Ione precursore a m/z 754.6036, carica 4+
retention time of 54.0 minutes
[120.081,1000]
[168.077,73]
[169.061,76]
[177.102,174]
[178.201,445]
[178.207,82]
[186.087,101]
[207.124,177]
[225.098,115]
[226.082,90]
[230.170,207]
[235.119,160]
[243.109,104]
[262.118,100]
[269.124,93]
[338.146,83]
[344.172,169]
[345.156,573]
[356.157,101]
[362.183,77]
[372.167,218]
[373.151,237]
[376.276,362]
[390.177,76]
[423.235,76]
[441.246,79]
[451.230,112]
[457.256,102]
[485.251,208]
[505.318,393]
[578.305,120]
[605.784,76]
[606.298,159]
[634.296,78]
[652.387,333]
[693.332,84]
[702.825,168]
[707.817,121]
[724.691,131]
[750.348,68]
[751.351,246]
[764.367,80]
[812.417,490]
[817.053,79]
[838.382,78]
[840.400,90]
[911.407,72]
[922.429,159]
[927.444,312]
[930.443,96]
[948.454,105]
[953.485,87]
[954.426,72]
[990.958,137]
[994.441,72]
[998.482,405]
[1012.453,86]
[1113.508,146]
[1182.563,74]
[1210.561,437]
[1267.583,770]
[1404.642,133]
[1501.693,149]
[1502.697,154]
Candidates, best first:
  QGGFLPGGGSLHSAM[Oxidation]TPHGPDADC[Carbamidomethyl]FEK[TMT6plex]	0.98
Modified residues: oxidation on M15, carbamidomethylation on C24 and a TMT 6/10/11-plex tag on K27
Elemental formula: C127[13C]4H196N35[15N]O42S2
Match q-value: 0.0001
Protein match: Homogentisate 1,2-dioxygenase (Hgd, O09173)
Organism: Mus musculus
Neutral mass: 3014.385 Da
Residues whose order the peaks leave open: Q1-G2, P6-H12, S13-T16
Ion assignments: 120.081 F immonium | 1267.583 y9 | 812.417 y4 | 1210.561 y8 | 998.482 y6 | 505.318 y2 | 376.276 y1 | 652.387 y3 | 927.444 y5 | 751.351 y11^2 | 373.151 b4-NH3 | 372.167 b4-H2O | 485.251 b5-H2O | 230.170 intact tag | 207.124 PH-CO internal | 702.825 y10^2 | 235.119 PH internal | 922.429 y15-CH4SO^2 | 1502.697 y11 iso1 | 1501.693 y11 | 1113.508 y7 | 1404.642 y10 | 225.098 b3-H2O | 243.109 b3 | 186.087 b2 | 356.157 PGGGS internal | 262.118 GGF internal | 269.124 PGGG internal | 226.082 b3-NH3 | 840.400 b10-H2O | 953.485 b11-H2O | 634.296 y9^2 | 838.382 y22^3 | 362.183 a4 | 605.784 y8^2 | 169.061 b2-NH3 | 390.177 b4 | 168.077 b2-H2O | 954.426 y15^2 | 750.348 parent-NH3^4

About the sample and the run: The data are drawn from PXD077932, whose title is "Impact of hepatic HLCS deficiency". In terms of species, the sample is from Mus musculus. Recorded for this sample: run type: fraction series; material: liver; genotype: Hlcs floxed; time: 24 h fasted; tmt mix: eGFP-injected control and iCre-injected Hlcs liver knockout; fraction: 19. Peptides were produced with trypsin as the protease. Instrument: Orbitrap Fusion Lumos; fragmentation: HCD.